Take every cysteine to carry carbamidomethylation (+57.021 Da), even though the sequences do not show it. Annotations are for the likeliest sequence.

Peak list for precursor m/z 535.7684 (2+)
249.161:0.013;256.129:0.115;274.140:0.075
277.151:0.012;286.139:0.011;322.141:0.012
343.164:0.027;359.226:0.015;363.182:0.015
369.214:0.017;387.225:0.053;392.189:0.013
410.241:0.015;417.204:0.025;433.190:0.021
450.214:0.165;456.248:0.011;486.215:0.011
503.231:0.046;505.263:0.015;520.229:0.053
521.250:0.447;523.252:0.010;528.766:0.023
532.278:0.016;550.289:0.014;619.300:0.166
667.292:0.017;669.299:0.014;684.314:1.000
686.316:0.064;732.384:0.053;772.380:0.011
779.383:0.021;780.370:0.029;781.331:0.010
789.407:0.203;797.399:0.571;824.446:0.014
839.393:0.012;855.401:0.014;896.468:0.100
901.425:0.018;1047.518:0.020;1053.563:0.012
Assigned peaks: 256.129 [b3-H2O+]; 274.140 [b3+]; 322.141 [int. YAS]; 363.182 [y3+]; 369.214 [b4-H2O+]; 387.225 [b4+]; 433.190 [y4-NH3+]; 450.214 [y4+]; 521.250 [y5+]; 532.278 [b5-H2O+]; 550.289 [b5+]; 667.292 [y6-NH3+]; 684.314 [y6+]; 779.383 [y7-H2O+]; 780.370 [y7-NH3+]; 797.399 [y7+]; 839.393 [b8+]; 896.468 [y8+]
Peptide call: SSVLYASMGR (prob. 0.99)
Mods: none | Molecular formula: C45H75N13O15S | Explained intensity: 75% | Backbone bonds with an ion: 7 of 9 | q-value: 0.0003 | Neutral mass: 1069.522 Da | Specificity: one end was not made by the enzyme

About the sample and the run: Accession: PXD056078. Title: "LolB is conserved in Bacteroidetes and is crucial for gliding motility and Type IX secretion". Sample from Flavobacterium johnsoniae. The protease here was trypsin. Note that the instrument was timsTOF Pro.